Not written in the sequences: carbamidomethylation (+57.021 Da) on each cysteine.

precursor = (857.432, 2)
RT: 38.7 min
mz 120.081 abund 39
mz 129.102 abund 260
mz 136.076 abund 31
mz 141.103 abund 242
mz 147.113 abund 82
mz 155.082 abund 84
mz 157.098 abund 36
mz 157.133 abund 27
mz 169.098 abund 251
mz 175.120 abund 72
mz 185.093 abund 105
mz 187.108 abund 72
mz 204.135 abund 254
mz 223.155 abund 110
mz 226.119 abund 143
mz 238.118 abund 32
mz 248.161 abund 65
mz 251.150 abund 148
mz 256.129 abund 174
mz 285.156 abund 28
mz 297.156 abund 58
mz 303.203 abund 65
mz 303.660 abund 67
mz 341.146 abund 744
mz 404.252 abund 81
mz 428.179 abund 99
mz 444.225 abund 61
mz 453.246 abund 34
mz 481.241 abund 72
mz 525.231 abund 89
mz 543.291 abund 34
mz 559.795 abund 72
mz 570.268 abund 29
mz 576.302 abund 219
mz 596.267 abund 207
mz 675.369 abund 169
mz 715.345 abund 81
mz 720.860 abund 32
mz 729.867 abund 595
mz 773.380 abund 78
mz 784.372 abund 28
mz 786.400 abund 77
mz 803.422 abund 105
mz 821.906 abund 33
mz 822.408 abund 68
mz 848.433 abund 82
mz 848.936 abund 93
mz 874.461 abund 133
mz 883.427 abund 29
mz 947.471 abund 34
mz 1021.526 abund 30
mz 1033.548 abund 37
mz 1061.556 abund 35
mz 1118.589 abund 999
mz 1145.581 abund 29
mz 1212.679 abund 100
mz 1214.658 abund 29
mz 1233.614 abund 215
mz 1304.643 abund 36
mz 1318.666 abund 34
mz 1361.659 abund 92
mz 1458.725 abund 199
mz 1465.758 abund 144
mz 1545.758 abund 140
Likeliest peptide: no confident match
Precursor neutral mass: 1712.849 Da

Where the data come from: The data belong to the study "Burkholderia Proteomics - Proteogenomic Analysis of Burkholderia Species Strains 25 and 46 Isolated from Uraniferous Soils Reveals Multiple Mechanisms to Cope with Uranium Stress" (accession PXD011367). The biological material was derived from Burkholderia sp. H5.7(2011). Peptides were produced with trypsin as the protease. Note that the instrument was Q Exactive.